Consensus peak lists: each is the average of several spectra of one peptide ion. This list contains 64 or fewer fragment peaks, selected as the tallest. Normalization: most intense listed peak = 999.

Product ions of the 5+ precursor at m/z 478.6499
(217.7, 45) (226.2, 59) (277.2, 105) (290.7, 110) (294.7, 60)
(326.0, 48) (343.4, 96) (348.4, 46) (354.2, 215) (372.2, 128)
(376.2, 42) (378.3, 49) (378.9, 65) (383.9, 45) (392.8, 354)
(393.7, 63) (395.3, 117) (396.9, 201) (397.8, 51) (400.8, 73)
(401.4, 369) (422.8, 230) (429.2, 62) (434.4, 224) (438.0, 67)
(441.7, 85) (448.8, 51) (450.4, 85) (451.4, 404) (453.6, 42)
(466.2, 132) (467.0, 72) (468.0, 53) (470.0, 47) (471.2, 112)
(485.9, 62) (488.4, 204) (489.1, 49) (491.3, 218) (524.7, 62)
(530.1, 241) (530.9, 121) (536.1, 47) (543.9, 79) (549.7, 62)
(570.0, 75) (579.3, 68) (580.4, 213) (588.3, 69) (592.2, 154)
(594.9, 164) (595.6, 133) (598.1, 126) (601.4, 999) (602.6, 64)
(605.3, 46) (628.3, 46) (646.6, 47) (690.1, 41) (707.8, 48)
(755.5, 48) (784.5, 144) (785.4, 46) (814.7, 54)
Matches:
- (+304.21)-EGPPVFEQPEMTYEK(+304.21), probability 99%
Modifications: an iTRAQ 8-plex tag on the N-terminus and an iTRAQ 8-plex tag on K15
Elemental formula: C94[13C]14H165N23[15N]2O33S
Calculated mass: 2388.2133 Da
Bonds covered: 10 of 14
Species: Arabidopsis thaliana
Fragment assignments:
(217.7, 45) [?] (226.2, 59) [?] (277.2, 105) [?] (290.7, 110) [y2^2+] (294.7, 60) [?]
(326.0, 48) [?] (343.4, 96) [b4^2+] (348.4, 46) [?] (354.2, 215) [?] (372.2, 128) [y3^2+]
(376.2, 42) [?] (378.3, 49) [?] (378.9, 65) [?] (383.9, 45) [?] (392.8, 354) [b5^2+]
(393.7, 63) [?] (395.3, 117) [?] (396.9, 201) [?] (397.8, 51) [?] (400.8, 73) [?]
(401.4, 369) [?] (422.8, 230) [y4^2+] (429.2, 62) [?] (434.4, 224) [b1 or y1-NH3] (438.0, 67) [?]
(441.7, 85) [?] (448.8, 51) [?] (450.4, 85) [?] (451.4, 404) [y1] (453.6, 42) [?]
(466.2, 132) [?] (467.0, 72) [?] (468.0, 53) [?] (470.0, 47) [?] (471.2, 112) [?]
(485.9, 62) [?] (488.4, 204) [y5^2+] (489.1, 49) [?] (491.3, 218) [b2] (524.7, 62) [?]
(530.1, 241) [?] (530.9, 121) [?] (536.1, 47) [?] (543.9, 79) [?] (549.7, 62) [?]
(570.0, 75) [?] (579.3, 68) [?] (580.4, 213) [y2] (588.3, 69) [b3] (592.2, 154) [?]
(594.9, 164) [b8^2+] (595.6, 133) [?] (598.1, 126) [?] (601.4, 999) [y7^2+] (602.6, 64) [?]
(605.3, 46) [?] (628.3, 46) [?] (646.6, 47) [?] (690.1, 41) [?] (707.8, 48) [?]
(755.5, 48) [?] (784.5, 144) [b5] (785.4, 46) [b5 M+1] (814.7, 54) [?]

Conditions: Biological source: Arabidopsis thaliana. The fragmentation method was CID. Fragment m/z values are accurate only to about 0.5.